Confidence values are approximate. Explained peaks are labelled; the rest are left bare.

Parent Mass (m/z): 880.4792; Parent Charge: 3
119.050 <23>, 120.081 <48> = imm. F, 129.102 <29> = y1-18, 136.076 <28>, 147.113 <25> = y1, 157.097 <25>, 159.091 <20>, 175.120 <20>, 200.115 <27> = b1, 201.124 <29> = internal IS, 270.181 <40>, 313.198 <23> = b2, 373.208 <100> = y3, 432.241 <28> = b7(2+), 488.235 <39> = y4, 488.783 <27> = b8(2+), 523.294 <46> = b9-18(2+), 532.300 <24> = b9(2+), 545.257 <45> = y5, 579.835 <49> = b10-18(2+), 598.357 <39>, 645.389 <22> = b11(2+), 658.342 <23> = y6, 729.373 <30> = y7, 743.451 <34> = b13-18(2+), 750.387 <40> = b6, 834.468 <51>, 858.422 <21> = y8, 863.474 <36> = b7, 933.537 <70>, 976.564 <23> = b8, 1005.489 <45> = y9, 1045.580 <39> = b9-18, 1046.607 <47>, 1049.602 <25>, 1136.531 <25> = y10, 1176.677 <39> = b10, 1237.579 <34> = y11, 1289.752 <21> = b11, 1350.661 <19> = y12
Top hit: [+43.0058]-RLPPDQLISLLLTMFEALGDPEK
Probability correct: 0.99
PTMs: carbamylation on the N-terminus
Monoisotopic mass: 2638.4040 Da
Precursor error: +4.4 ppm
Cleavages seen: 18 of 22
Measured neutral mass: 2638.416 Da

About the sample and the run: Taxon: Homo sapiens. Sample details: material: cell line; strain: SNU119. Peptides were generated by digestion with trypsin. The spectra were recorded with HCD fragmentation.